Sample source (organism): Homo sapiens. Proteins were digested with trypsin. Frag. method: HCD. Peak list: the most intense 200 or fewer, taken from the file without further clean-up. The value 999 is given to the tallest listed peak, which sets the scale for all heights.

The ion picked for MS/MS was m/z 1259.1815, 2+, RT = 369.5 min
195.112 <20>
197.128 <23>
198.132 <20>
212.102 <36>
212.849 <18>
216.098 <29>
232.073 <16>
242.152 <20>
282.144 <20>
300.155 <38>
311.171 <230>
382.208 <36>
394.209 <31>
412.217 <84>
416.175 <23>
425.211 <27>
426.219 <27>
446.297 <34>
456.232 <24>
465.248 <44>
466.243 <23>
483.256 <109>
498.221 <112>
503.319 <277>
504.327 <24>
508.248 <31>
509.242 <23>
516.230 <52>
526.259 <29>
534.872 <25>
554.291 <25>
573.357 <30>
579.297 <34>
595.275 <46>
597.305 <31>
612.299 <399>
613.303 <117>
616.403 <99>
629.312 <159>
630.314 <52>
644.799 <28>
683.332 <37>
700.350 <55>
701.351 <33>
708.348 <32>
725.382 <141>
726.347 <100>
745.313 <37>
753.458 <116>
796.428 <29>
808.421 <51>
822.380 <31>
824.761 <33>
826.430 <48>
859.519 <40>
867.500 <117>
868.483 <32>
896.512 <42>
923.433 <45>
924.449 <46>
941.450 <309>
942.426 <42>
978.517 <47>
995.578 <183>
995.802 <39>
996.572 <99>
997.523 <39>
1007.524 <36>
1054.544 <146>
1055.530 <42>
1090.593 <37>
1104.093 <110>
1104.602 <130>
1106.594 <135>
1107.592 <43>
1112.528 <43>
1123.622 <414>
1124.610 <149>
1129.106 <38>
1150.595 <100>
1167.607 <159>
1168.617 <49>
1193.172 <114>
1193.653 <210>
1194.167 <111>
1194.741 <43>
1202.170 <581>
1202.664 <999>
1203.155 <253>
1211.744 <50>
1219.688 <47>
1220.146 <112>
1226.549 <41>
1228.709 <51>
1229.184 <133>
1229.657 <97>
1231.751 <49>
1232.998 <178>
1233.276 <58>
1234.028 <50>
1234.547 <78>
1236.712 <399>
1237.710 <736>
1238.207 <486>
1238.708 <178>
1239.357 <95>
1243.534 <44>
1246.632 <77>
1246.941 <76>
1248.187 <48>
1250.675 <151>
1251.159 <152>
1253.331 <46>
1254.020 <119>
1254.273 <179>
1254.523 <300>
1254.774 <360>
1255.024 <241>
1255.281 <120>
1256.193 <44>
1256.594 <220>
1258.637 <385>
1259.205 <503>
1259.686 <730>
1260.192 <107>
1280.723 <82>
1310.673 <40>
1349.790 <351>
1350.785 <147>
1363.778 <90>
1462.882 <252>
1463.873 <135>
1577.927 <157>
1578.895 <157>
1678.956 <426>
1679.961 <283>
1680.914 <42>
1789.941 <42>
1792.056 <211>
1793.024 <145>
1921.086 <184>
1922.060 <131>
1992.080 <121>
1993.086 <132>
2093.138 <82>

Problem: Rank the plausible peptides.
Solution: [Carbamyl]-APVNTAELTDLLIQQNHIGSVIK 99%

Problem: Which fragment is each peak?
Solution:
* 446.297 = y_4
* 503.319 = y_5
* 616.403 = y_6
* 753.458 = y_7
* 867.500 = y_8
* 995.578 = y_9
* 1123.622 = y_10
* 1236.712 = y_11
* 1349.790 = y_12
* 1462.882 = y_13
* 1577.927 = y_14
* 1678.956 = y_15
* 1792.056 = y_16
* 896.512 = y_16^2+
* 1921.086 = y_17
* 1992.080 = y_18
* 2093.138 = y_19
* 1104.093 = y_20^2+
* 1202.170 = y_22^2+
* 212.102 = b_2
* 311.171 = b_3
* 425.211 = b_4
* 526.259 = b_5
* 597.305 = b_6
* 726.347 = b_7
* 1106.594 = y_10-NH3
* 1219.688 = y_11-NH3
* 1193.172 = y_22-H2O^2+
* 1193.653 = y_22-NH3^2+
* 508.248 = b_5-H2O
* 509.242 = b_5-NH3
* 579.297 = b_6-H2O
* 923.433 = b_9-NH3
* 1150.595 = b_11-H2O
* 1250.675 = p-NH3^2+
* 197.128 = int(PV)
* 216.098 = int(NT)
* 242.152 = int(IQ)
* 412.217 = int(PVNT)
* 416.175 = int(NTAE)
* 483.256 = int(PVNTA)
* 612.299 = int(PVNTAE)
* 504.327 = y_5 isotope
* 613.303 = int(PVNTAE) isotope
* 1104.602 = y_20^2+ isotope
* 1107.592 = y_10-NH3 isotope
* 1202.664 = y_22^2+ isotope
* 1350.785 = y_12 isotope
* 1679.961 = y_15 isotope
* 1993.086 = y_18 isotope